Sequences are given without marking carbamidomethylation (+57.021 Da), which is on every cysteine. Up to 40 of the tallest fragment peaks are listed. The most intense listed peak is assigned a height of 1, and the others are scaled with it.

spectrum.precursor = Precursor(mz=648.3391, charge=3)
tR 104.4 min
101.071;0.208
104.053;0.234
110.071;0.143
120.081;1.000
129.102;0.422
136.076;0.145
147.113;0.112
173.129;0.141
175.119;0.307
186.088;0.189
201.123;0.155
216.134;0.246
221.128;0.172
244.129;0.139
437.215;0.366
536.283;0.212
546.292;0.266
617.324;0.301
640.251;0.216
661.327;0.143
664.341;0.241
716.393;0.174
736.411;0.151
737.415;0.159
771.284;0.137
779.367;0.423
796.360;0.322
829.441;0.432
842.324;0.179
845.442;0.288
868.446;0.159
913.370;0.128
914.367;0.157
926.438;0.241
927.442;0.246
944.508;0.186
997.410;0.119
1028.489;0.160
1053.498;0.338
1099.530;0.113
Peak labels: 147.113 is y1 +K; 216.134 is y5^2+; 546.292 is y6 +N(deam); 617.324 is y7 +A; 716.393 is y8 +V; 845.442 is y9 +E; 944.508 is y10 +V; 186.088 is b2 +GQ; 129.102 is y1-H2O; 101.071 is imm. Q
Candidate: GQAETLAQSLVEVAN(deam)GAGVK (confidence 85%); or none of these (confidence 15%)
Mods: deamidation on N15
Chemical formula: C82H139N23O31
Calculated monoisotopic mass: 1942.0007 Da
Bonds covered: 8 of 19
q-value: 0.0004
Protein: Thymidine phosphorylase (deoA, Q1MMW0)
Location: 212-231

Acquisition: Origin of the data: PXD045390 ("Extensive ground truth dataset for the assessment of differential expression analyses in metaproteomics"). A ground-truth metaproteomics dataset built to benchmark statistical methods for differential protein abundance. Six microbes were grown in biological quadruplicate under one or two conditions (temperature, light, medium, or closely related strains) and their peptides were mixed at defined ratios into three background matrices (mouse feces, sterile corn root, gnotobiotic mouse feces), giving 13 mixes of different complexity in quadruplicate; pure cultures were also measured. Digestion protease: trypsin. Instrument = Orbitrap Exploris 480; fragmentation = HCD.